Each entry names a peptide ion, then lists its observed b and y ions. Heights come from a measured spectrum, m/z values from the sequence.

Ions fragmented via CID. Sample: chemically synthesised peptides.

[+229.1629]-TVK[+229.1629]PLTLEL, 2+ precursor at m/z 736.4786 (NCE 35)
331.218 3 b(1)
430.286 2 b(2)
499.344 13 b(5)²⁺
549.868 31 b(6)²⁺
606.410 32 b(7)²⁺
670.931 100 b(8)²⁺
685.413 6 y(6)
787.544 12 b(3)
997.681 2 b(5)
1042.671 5 y(7)
1098.729 2 b(6)
1141.739 4 y(8)

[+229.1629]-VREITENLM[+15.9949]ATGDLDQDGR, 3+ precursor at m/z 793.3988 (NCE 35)
232.140 12 y(2)
475.226 44 y(4)
479.282 19 b(6)²⁺
536.303 31 b(7)²⁺
590.253 12 y(5)
592.845 56 b(8)²⁺
666.363 44 b(9)²⁺
701.882 38 b(10)²⁺
703.337 44 y(6)
711.320 12 y(13)²⁺
727.466 12 b(4)
752.406 25 b(11)²⁺
775.841 6 y(14)²⁺
780.916 12 b(12)²⁺
818.364 6 y(7)
838.430 56 b(13)²⁺
875.385 38 y(8)
894.972 12 b(14)²⁺
952.485 62 b(15)²⁺
957.557 6 b(6)
976.433 31 y(9)
1016.515 6 b(16)²⁺
1047.470 31 y(10)
1071.600 12 b(7)
1074.028 100 b(17)²⁺
1102.539 19 b(18)²⁺
1184.684 6 b(8)
1194.505 12 y(11)

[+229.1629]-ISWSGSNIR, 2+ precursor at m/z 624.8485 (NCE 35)
288.203 2 y(2)
343.254 29 b(1)
402.246 5 y(3)
430.286 16 b(2)
489.278 2 y(4)
546.299 10 y(5)
633.331 13 y(6)
703.398 16 b(4)
760.419 11 b(5)
819.411 23 y(7)
847.451 12 b(6)
906.443 100 y(8)
961.494 38 b(7)
1074.578 20 b(8)

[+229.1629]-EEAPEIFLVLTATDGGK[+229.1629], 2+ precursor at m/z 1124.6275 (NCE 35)
359.213 12 b(1)
376.276 7 y(1)
433.297 6 y(2)
488.255 58 b(2)
490.319 100 y(3)
559.292 63 b(3)
605.346 15 y(4)
656.345 5 b(4)
706.393 29 y(5)
777.430 36 y(6)
785.388 50 b(5)
878.478 63 y(7)
881.003 7 y(15)²⁺
898.472 54 b(6)
991.562 91 y(8)
1045.540 56 b(7)
1090.631 41 y(9)
1158.624 49 b(8)
1203.715 33 y(10)
1257.693 69 b(9)
1350.783 42 y(11)
1370.777 32 b(10)
1463.867 16 y(12)
1471.825 10 b(11)
1542.862 1 b(12)
1592.910 3 y(13)
1643.909 2 b(13)
1689.962 48 y(14)
1758.936 27 b(14)
1761.000 31 y(15)
1872.979 4 b(16)
1890.042 5 y(16)

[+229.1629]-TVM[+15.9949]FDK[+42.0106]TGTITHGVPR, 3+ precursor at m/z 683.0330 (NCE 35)
272.172 12 y(2)
283.164 4 y(5)²⁺
331.218 2 b(1)
333.688 4 y(6)²⁺
371.240 3 y(3)
390.230 3 y(7)²⁺
428.262 17 y(4)
430.286 3 b(2)
440.754 2 y(8)²⁺
469.264 6 y(9)²⁺
505.265 6 b(6)²⁺
519.788 7 y(10)²⁺
555.789 10 b(7)²⁺
565.320 15 y(5)
577.322 6 b(3)
584.299 4 b(8)²⁺
604.841 14 y(11)²⁺
634.823 7 b(9)²⁺
662.354 100 y(12)²⁺
666.368 30 y(6)
691.365 1 b(10)²⁺
724.390 7 b(4)
735.889 1 y(13)²⁺
741.889 6 b(11)²⁺
779.452 12 y(7)
809.406 1 y(14)²⁺
810.419 6 b(12)²⁺
838.929 7 b(13)²⁺
839.417 17 b(5)
858.941 20 y(15)²⁺
880.500 9 y(8)
888.464 27 b(14)²⁺
936.990 7 b(15)²⁺
937.521 23 y(9)
1009.523 7 b(6)
1038.569 9 y(10)
1110.570 3 b(7)
1208.675 5 y(11)
1268.639 1 b(9)
1381.724 2 b(10)
1482.771 1 b(11)

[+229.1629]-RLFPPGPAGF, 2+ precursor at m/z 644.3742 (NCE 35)
223.108 2 y(2)
294.145 2 y(3)
386.271 28 b(1)
391.198 24 y(4)
420.768 20 b(5)²⁺
448.219 20 y(5)
449.279 24 b(6)²⁺
497.805 30 b(7)²⁺
499.355 28 b(2)
533.324 86 b(8)²⁺
545.272 72 y(6)
561.835 100 b(9)²⁺
646.424 2 b(3)
743.477 15 b(4)
789.393 12 y(8)
840.529 3 b(5)
897.551 35 b(6)
902.477 1 y(9)
1065.641 3 b(8)
1122.662 3 b(9)

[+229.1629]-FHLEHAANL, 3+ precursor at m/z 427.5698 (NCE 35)
132.102 1 y(1)
246.145 4 y(2)
257.652 1 b(2)²⁺
384.206 63 y(7)²⁺
447.245 4 b(5)²⁺
482.764 8 b(6)²⁺
514.298 2 b(2)
518.282 27 b(7)²⁺
575.304 100 b(8)²⁺

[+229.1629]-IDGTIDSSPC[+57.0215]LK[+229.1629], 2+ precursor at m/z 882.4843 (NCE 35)
343.254 12 b(1)
376.276 20 y(1)
458.281 62 b(2)
460.757 2 y(6)²⁺
489.360 7 y(2)
515.303 5 b(3)
574.813 3 y(8)²⁺
616.350 16 b(4)
649.390 4 y(3)
653.847 3 y(10)²⁺
711.361 5 y(11)²⁺
729.434 15 b(5)
746.443 44 y(4)
833.475 23 y(5)
844.461 100 b(6)
920.507 95 y(6)
931.493 6 b(7)
1018.525 26 b(8)
1035.534 21 y(7)
1148.618 10 y(8)
1249.666 4 y(9)
1275.609 5 b(10)
1306.687 57 y(10)
1388.693 13 b(11)
1421.714 14 y(11)

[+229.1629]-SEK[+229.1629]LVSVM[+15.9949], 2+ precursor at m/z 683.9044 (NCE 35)
265.122 2 y(2)
317.202 1 b(1)
352.154 2 y(3)
446.245 7 b(2)
451.222 1 y(4)
458.797 20 b(4)²⁺
508.331 69 b(5)²⁺
551.847 60 b(6)²⁺
601.381 100 b(7)²⁺
803.503 3 b(3)
916.587 5 b(4)
921.564 5 y(6)
1015.655 16 b(5)
1050.607 2 y(7)
1102.687 5 b(6)
1201.756 3 b(7)